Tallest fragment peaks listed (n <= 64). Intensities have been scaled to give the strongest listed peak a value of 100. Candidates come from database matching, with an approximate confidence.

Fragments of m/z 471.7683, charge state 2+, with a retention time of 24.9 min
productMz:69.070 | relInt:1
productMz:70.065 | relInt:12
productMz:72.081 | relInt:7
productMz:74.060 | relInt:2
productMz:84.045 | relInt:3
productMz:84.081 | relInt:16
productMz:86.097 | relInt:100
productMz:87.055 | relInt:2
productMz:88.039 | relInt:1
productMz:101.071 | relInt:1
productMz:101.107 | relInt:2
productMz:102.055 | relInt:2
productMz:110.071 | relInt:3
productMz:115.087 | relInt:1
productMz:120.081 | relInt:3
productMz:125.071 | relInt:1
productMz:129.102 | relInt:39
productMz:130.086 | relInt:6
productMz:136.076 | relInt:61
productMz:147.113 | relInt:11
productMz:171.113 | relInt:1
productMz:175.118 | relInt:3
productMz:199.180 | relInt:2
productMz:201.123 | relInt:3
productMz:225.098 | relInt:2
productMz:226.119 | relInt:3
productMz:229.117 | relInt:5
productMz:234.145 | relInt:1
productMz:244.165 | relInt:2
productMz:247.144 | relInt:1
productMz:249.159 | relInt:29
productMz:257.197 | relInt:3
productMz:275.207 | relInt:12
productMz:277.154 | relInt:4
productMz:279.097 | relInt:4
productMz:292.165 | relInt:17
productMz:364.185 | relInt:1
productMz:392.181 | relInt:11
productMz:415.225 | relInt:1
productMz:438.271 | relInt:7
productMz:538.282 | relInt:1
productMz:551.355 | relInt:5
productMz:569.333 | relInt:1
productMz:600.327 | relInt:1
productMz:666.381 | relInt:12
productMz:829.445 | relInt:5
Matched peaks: 147.113 is y1, 275.207 is y2, 438.271 is y3, 551.355 is y4, 666.381 is y5, 829.445 is y6, 415.225 is y6^2, 277.154 is b2, 392.181 is b3, 129.102 is y1-H2O, 130.086 is y1-NH3, 257.197 is y2-H2O, 249.159 is a2, 364.185 is a3, 201.123 is internal DI-CO, 229.117 is internal DI, 279.097 is internal YD, 292.165 is internal YK, 84.081 is Imm-K-NH3, 86.097 is Imm-L/I, 88.039 is Imm-D, 101.107 is Imm-K, 136.076 is Imm-Y
Sequence: LYDIYKK (99%)
Molecular formula: C46H71N9O12
Error: -0.2 ppm
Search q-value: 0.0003
Source protein: AMP deaminase (AMD1, P15274)
Position in protein: 521-527
Species: Saccharomyces cerevisiae

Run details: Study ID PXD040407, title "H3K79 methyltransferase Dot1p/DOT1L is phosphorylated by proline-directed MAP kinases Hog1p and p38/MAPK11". In terms of species, the sample is from Saccharomyces cerevisiae. Recorded for this sample: material: purified Dot1p protein (gel band). Protein digestion was performed with trypsin. What were the spectra measured on? Q Exactive HF.